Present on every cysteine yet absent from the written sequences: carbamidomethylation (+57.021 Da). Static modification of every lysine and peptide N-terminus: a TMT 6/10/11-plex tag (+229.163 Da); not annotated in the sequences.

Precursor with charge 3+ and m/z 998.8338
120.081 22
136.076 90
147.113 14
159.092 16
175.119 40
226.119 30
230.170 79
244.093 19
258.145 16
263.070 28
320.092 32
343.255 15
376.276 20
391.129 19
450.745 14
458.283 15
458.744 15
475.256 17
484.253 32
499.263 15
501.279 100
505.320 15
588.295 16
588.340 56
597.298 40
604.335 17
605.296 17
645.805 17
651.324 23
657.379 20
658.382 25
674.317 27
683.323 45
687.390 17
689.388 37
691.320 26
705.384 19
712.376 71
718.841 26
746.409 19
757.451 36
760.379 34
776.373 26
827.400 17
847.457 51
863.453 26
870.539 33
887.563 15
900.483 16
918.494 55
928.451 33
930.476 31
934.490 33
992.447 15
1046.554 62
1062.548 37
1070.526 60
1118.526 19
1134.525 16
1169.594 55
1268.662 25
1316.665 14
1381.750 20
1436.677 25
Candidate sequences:
- NMITGTAQM(+15.99)DGAILVVAATDGAM(+15.99)PQTR (0.99)
Modified residues: oxidation on M9 and oxidation on M23
Mass error: -0.9 ppm
Explained intensity: 52%
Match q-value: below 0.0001
Order not fixed by the main ion series: N1-M2, M9-A12, I13-V16, T19-D20, G21-M23, P24-T26
Matched peaks: 175.119 y1+, 501.279 y4+, 776.373 y7+, 992.447 y9+, 1134.525 y11+, 475.256 b2+, 588.340 b3+, 689.388 b4+, 746.409 b5+, 847.457 b6+, 918.494 b7+, 1046.554 b8+, 1436.677 b12+, 484.253 y4-NH3+, 712.376 y7-CH4SO+, 827.400 y8-CH4SO+, 928.451 y9-CH4SO+, 1070.526 y11-CH4SO+, 1169.594 y12-CH4SO+, 1268.662 y13-CH4SO+, 1381.750 y14-CH4SO+, 900.483 b7-H2O+, 244.093 internal DGA, 320.092 internal M(+15.99)DG, 391.129 internal QM(+15.99)D, 230.170 cleaved tag

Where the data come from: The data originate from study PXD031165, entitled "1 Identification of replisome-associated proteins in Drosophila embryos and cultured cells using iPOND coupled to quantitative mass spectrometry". Species of origin: Drosophila melanogaster. Sample details: extract: iPOND streptavidin pull-down of EdU-labelled nascent chromatin; multiplexed conditions: EdU pulse and thymidine chase replicates. The digest was prepared with trypsin. Fragmentation = HCD.